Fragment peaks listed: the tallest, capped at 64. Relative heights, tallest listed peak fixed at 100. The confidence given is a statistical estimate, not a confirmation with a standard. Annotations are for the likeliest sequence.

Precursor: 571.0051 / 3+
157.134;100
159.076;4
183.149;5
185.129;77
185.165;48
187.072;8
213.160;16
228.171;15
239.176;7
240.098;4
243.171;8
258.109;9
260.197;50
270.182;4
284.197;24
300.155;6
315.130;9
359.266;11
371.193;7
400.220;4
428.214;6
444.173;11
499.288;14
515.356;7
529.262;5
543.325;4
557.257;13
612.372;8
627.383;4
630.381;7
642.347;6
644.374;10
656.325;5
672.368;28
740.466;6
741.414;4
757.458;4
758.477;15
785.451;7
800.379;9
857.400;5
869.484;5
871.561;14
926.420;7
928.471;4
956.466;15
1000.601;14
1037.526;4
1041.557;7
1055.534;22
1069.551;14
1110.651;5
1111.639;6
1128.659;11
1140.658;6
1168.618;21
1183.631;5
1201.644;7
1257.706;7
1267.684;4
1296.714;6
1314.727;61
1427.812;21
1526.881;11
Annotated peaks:
- 260.197: y2 +KL
- 359.266: y3 +V
- 515.356: y5 +GV
- 630.381: y6 +D
- 758.477: y7 +K
- 871.561: y8 +L
- 1000.601: y9 +E
- 1128.659: y10 +Q
- 1257.706: y11 +E
- 1314.727: y12 +G
- 1427.812: y13 +I
- 1526.881: y14 +V
- 185.129: b2 +AI
- 284.197: b3 +V
- 243.171: y2-NH3
- 612.372: y6-H2O
- 740.466: y7-H2O
- 1110.651: y10-H2O
- 1111.639: y10-NH3
- 1296.714: y12-H2O
- 157.134: a2
- 159.076: internal-GE-CO
- 185.165: internal-IV-CO
- 187.072: internal-GE
- 213.160: internal-IV
- 228.171: internal-VK
- 240.098: internal-EQ-H2O
- 258.109: internal-EQ
- 270.182: internal-VIG
- 300.155: internal-IGE
- 315.130: internal-GEQ
- 371.193: internal-QEL
- 400.220: internal-KDGV
- 428.214: internal-IGEQ
- 444.173: internal-GEQE
- 499.288: internal-QELK
ID: AIVIGEQELKDGVVKL
Confidence: 99%
PTMs: none
Chemical formula: C77H135N19O24
Calculated monoisotopic mass: 1709.9927 Da
Backbone bonds with an ion: 12 of 15
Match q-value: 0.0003
Protein match: Histidine--tRNA ligase (hars-1, P34183)
Organism: Caenorhabditis elegans

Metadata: The analysed material came from Caenorhabditis elegans. Sample conditions: strain: syp-4::ha(ie29); gfp::cosa-1(meIs8); genotype: HA-tagged SYP-4, GFP-tagged COSA-1; material: meiotic nuclei from germline; time: young adult (48 hours after L1); medium: peptone-enriched nematode growth medium with E. coli OP50; treatment: bait: anti-HA antibody (SYP-4::HA); extract: anti-HA immunoprecipitation, in-gel digestion. Protease: chymotrypsin.